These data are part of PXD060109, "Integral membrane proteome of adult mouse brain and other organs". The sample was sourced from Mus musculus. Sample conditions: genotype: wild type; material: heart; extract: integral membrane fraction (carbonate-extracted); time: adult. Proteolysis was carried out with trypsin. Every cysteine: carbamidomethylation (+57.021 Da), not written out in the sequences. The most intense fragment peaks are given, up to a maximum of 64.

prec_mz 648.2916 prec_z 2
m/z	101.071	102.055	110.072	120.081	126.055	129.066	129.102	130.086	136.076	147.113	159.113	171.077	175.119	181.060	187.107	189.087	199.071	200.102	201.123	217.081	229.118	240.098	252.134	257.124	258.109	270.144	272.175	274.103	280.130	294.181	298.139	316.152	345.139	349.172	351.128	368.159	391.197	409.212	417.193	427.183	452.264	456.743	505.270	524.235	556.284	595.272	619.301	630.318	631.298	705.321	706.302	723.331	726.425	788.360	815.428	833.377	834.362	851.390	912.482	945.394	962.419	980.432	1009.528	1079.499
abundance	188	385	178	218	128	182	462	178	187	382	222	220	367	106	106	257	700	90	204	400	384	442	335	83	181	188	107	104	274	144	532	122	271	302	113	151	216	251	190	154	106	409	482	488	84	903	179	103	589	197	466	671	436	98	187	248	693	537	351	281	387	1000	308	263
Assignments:
y_1: 147.113
y_2: 294.181
y_3: 409.212
y_4: 524.235
y_5: 595.272
y_5++: 298.139
y_6: 723.331
y_7: 851.390
y_8: 980.432
y_9: 1079.499
b_2: 217.081
b_3: 316.152
y_1-H2O: 129.102
y_1-NH3: 130.086
y_3-H2O: 391.197
y_6-H2O: 705.321
y_6-NH3: 706.302
y_7-H2O: 833.377
y_7-NH3: 834.362
y_7-H2O++: 417.193
y_8-H2O: 962.419
b_2-H2O: 199.071
b_4-H2O: 427.183
a_1: 102.055
a_2: 189.087
internal SV-CO: 159.113
internal SV: 187.107
internal QA: 200.102
internal VE-CO: 201.123
internal VE: 229.118
internal EQ-H2O: 240.098
internal QQ: 257.124
internal EQ: 258.109
immonium Q: 101.071
immonium F: 120.081
Candidate peptides:
1. ESVEQQADS(fo)FK: 0.90
Molecular formula: C54H82N14O23; Monoisotopic mass: 1294.5677 Da; Precursor error: +0.7 ppm; Share of listed intensity explained: 64%; Bonds covered: 9 of 10; Protein match: Dynamin-like GTPase OPA1, mitochondrial (Opa1, P58281); Position in protein: 558-568; Neutral mass: 1294.569 Da; Order not shown by the fragments: E1-S2